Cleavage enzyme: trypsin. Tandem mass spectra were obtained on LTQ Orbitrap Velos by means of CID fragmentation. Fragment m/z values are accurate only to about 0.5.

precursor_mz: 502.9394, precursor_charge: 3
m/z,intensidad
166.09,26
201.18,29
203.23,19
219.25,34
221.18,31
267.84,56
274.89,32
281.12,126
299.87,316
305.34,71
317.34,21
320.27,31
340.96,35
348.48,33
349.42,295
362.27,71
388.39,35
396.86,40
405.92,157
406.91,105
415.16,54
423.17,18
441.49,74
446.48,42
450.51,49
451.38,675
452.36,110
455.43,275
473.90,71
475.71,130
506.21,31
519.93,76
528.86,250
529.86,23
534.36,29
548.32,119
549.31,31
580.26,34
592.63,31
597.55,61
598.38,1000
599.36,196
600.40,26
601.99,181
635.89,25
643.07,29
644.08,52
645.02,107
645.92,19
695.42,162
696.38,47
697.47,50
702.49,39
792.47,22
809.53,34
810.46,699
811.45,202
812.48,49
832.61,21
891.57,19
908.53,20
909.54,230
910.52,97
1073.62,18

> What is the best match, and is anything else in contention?
[iTRAQ8plex]-GEGFDVM[Oxidation]K[iTRAQ8plex] (prob. 0.99)

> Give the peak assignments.
m/z 451.38: y1
m/z 598.38: y2
m/z 299.87: y2(2+)
m/z 697.47: y3
m/z 349.42: y3(2+)
m/z 362.27: b1
m/z 548.32: b3
m/z 695.42: b4
m/z 810.46: b5
m/z 405.92: b5(2+)
m/z 909.54: b6
m/z 455.43: b6(2+)
m/z 528.86: b7(2+)
m/z 792.47: b5-18
m/z 452.36: y1 isotope
m/z 549.31: b3 isotope
m/z 599.36: y2 isotope
m/z 696.38: b4 isotope
m/z 811.45: b5 isotope
m/z 910.52: b6 isotope